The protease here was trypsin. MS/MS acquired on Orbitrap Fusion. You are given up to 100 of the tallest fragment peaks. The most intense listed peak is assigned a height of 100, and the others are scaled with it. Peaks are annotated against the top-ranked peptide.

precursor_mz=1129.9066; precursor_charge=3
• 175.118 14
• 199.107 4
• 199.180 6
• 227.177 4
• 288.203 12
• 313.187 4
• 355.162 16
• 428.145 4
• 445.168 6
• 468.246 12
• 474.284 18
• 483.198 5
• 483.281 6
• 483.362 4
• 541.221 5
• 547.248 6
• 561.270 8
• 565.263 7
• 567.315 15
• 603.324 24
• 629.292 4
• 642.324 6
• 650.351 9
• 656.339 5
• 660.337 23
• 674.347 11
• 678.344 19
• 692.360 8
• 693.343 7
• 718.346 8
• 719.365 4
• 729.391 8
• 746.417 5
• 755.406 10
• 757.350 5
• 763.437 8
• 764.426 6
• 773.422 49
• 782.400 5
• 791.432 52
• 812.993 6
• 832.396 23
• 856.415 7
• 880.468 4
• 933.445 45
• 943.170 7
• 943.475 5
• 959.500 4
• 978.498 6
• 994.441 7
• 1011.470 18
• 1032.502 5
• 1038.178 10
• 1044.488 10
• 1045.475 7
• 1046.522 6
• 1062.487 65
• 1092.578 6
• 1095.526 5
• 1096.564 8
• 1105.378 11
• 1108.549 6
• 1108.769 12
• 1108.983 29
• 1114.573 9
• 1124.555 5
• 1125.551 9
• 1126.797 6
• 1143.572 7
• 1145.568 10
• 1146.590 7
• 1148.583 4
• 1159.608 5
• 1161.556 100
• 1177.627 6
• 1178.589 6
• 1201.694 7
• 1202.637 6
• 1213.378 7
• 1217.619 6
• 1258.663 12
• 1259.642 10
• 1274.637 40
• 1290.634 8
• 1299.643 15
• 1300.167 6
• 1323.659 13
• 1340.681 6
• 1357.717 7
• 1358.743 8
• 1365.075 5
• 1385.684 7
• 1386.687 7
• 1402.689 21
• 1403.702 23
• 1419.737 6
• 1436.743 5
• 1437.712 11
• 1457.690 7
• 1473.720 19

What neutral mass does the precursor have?
3386.698 Da [(m/z − 1.00728) × 3].

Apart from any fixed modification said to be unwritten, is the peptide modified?
No modifications to list.

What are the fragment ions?
  175.118 y1
  199.180 a2
  227.177 b2
  288.203 y2
  313.187 LAQ internal
  355.162 PEQ internal
  445.168 TNND internal
  468.246 PEQI internal
  474.284 y3
  567.315 PEQIV internal
  603.324 y4
  674.347 b7-H2O
  692.360 b7
  693.343 y11-NH3++
  718.346 y5
  763.437 a8
  773.422 b8-H2O
  791.432 b8
  832.396 y6
  933.445 y7
  1044.488 y8-H2O
  1045.475 y8-NH3
  1062.487 y8
  1145.568 b11
  1161.556 y9
  1258.663 b12
  1274.637 y10
  1290.634 y22-NH3++
  1357.717 b13
  1385.684 y11-NH3
  1386.687 y11-NH3 isotope
  1402.689 y11
  1403.702 y11 isotope
  1473.720 y12

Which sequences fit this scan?
IIGTGSYVPEQIVTNNDLAQIVETNDEWIR
Est. probability: 0.99